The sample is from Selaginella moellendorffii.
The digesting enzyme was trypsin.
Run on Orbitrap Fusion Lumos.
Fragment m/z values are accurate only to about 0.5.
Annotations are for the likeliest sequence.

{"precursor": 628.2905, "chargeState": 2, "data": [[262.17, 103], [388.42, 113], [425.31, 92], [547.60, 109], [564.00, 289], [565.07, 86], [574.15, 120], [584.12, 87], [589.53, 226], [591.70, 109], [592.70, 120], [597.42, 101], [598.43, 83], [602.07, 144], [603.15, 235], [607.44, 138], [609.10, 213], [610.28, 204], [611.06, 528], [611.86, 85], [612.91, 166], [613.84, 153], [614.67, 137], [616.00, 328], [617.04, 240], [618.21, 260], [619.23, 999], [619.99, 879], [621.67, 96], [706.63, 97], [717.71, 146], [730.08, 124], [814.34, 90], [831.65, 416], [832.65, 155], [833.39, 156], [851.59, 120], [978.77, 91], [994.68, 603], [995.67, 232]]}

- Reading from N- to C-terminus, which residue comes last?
  K = lysine.

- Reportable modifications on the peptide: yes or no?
  Yes, this peptide has carbamidomethylation on C1.

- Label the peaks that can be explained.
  [(388.42, "y(4)"), (589.53, "y(6)"), (717.71, "y(7)"), (831.65, "y(8)"), (994.68, "y(9)"), (262.17, "b(2)"), (425.31, "b(3)"), (619.23, "precursor-H2O++"), (832.65, "y(8) isotope"), (995.67, "y(9) isotope")]

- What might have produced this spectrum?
  C[Carbamidomethyl]TYNQNSIGAK
ID confidence: 99%
Could also be: none close